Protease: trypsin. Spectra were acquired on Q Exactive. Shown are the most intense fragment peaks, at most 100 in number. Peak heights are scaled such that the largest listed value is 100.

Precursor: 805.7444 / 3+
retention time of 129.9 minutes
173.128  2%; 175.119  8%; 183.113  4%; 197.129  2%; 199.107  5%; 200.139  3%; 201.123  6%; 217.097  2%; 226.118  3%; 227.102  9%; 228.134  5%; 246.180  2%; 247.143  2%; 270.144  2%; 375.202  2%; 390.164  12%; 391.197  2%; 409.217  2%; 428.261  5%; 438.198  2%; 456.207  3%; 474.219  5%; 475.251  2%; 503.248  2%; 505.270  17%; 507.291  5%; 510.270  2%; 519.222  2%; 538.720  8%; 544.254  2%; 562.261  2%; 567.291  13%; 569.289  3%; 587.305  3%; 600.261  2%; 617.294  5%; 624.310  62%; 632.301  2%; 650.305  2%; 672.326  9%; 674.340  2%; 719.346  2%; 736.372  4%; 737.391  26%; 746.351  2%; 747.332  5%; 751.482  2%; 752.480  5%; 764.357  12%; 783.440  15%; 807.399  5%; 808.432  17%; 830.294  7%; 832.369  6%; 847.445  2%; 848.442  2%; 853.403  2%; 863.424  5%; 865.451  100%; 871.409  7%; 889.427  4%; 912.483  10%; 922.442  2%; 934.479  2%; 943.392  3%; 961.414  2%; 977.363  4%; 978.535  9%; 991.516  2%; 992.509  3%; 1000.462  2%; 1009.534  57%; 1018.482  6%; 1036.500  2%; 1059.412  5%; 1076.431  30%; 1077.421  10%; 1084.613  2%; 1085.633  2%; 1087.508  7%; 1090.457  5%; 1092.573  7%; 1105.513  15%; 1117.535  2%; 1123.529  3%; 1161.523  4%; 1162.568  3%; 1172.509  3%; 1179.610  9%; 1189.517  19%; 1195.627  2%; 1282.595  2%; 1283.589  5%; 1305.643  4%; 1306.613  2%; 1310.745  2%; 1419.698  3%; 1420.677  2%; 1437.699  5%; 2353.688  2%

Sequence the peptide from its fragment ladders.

Precursor neutral mass is 2414.211 Da (m/z 805.7444, charge state 3+).

y series, C-terminal residue first, counted from water plus a proton (19.018):
y1 175.119: +156.101 = R
y3 409.217: +234.098 = possibly A + Y, or F + S, or H + P
y4 510.270: +101.053 = T
y5 567.291: +57.021 = G
y6 624.310: +57.019 = G
y7 737.391: +113.081 = L/I
y8 808.432: +71.041 = A
y9 865.451: +57.019 = G
y10 978.535: +113.084 = L/I
y11 1092.573: +114.038 = N
y12 1179.610: +87.037 = S
Spacing between the final y ion and MH+: 1235.61 = a stretch of undetermined residues

Here is the b series, read from the N-terminus and starting from a proton (1.007):
b(n) 474.219: +473.212 = a stretch of undetermined residues
b(n) 587.305: +113.086 = L/I
b(n) 674.340: +87.035 = S
b(n) 889.427: +215.087 = possibly N + T, or Q + S
b(n) 1036.500: +147.073 = F
b(n) 1123.529: +87.029 = S
b(n) 1437.699: +314.170 = possibly K + W

The complement of y 1179.610 lies 113.09 from b 1123.529: L/I

Sequence with mass gaps: <473.212>LS<215.087>FSLSNLGALGGT<234.098>R. L = Leu or Ile.

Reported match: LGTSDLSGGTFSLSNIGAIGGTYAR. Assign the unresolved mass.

The gap of 473.212 is LGTSD, calculated 473.212.
The gap of 215.087 is GGT, calculated 215.091.
The gap of 234.098 is YA, calculated 234.100.
Calculated mass 2414.208 Da; observed 2414.211 Da.

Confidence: very high
Peak identities:
- y9, 865.451
- y6, 624.310
- y7, 737.391
- y8, 808.432
- b12-H2O, 1105.513
- y5, 567.291
- y10, 978.535
- y12, 1179.610
- y1, 175.119
- y11, 1092.573
- b10-H2O, 871.409
- internal LS, 201.123
- b11-H2O, 1018.482
- internal NI, 228.134
- b15, 1437.699
- b5, 474.219
- b14-H2O, 1305.643
- b10, 889.427
- internal LS-H2O, 183.113
- b12, 1123.529
- b5-H2O, 456.207
- b6, 587.305
- internal NI-CO, 200.139
- b6-H2O, 569.289
- y4, 510.270
- b7, 674.340
- y9-H2O, 847.445
- b15-NH3, 1420.677
- b11, 1036.500
- y3, 409.217
- internal LS-CO, 173.128